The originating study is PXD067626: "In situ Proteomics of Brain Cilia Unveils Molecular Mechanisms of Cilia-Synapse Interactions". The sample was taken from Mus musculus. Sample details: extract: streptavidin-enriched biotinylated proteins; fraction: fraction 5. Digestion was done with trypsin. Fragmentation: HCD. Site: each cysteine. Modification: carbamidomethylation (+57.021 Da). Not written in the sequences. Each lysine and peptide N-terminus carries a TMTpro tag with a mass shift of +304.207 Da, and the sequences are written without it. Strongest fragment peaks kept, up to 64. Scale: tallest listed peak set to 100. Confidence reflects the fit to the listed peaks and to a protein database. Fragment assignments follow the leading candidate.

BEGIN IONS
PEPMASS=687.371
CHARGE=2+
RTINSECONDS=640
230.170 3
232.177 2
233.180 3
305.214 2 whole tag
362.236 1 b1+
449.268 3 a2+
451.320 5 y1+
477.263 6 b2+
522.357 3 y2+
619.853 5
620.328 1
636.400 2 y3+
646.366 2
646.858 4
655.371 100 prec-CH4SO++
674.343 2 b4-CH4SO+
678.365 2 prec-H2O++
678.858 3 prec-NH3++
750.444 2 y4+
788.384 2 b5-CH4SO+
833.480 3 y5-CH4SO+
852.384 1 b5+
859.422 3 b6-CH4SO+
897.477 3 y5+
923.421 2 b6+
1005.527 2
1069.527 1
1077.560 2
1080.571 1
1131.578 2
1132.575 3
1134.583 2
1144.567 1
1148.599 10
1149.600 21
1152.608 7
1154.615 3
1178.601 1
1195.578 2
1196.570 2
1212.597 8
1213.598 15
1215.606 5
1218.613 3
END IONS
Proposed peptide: GDM(+15.99)NNAK
Probability: 0.90
Lower-ranked matches: n/a
Chemical formula: C44[13C]14H98N12[15N]4O19S
Share of listed intensity explained: 57%
Cleavages seen: 6 of 6
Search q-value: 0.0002
Taxon: Mus musculus
Neutral mass: 1372.727 Da
Order not shown by the fragments: none